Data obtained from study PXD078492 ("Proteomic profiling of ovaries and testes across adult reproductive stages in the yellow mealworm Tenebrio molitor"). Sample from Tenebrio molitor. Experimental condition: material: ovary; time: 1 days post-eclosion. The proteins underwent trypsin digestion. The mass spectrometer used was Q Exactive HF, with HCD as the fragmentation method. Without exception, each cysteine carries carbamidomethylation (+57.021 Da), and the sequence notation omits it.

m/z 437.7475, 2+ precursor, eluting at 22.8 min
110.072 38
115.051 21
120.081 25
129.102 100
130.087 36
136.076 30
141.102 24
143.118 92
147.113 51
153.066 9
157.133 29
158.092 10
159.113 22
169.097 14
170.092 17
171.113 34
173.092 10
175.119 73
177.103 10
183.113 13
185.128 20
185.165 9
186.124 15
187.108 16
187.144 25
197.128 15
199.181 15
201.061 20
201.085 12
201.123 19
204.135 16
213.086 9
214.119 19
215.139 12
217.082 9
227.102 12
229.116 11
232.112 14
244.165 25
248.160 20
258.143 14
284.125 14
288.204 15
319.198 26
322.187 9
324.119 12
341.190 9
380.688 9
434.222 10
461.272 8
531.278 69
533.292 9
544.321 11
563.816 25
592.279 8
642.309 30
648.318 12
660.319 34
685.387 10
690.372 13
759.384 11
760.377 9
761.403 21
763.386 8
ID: IAEELATK
Confidence: secure, 99%
Modifications: none; Calculated monoisotopic mass: 873.4807 Da; Backbone bonds with an ion: 5 of 7; Organism: Tenebrio molitor; Measured neutral mass: 873.480 Da; Residues the ladder does not order: E3-L5
Labelled peaks:
- 147.113: y1
- 248.160: y2
- 319.198: y3
- 690.372: y6
- 761.403: y7
- 185.128: b2
- 129.102: y1-H2O
- 130.087: y1-NH3
- 157.133: a2